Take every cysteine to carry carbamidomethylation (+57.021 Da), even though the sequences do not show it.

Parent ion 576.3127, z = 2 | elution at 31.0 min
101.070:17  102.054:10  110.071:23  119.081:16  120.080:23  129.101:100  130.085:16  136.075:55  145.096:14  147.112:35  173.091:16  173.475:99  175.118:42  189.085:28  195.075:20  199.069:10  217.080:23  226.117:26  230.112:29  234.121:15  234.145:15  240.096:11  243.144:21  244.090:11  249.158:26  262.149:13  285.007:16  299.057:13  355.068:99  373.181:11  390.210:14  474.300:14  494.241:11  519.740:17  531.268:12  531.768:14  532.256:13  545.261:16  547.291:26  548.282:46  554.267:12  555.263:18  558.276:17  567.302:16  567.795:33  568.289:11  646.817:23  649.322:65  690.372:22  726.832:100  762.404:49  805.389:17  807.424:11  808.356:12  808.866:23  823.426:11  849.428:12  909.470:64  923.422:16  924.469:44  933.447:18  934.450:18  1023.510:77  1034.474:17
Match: KNFLTSAAGSR
Estimated probability: 99%
Molecular formula: C49H82N16O16
Calculated monoisotopic mass: 1150.6095 Da
Precursor error: +1.2 ppm
Matched intensity: 30%
Backbone bonds with an ion: 8 of 10
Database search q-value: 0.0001
Measured neutral mass: 1150.611 Da
Stretches of unproven order: S6-A7, A8-G9
Interpreted peaks: 120.08 imm F, 175.12 y1, 226.12 b2-NH3, 230.11 int(SAA), 243.14 b2, 262.15 y2, 373.18 b3-NH3, 390.21 b3, 548.28 y6, 567.30 precursor-H2O 2+, 567.80 precursor-NH3 2+, 649.32 y7, 762.40 b7, 909.47 y9, 1023.51 y10

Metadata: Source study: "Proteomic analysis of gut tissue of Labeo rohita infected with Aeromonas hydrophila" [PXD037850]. The sample originates from Labeo rohita. Sample conditions: material: intestine tissue; treatment: vehicle (PBS injection); time: 48 hours post infection. Enzyme: trypsin. Instrument = Orbitrap Fusion; fragmentation = HCD.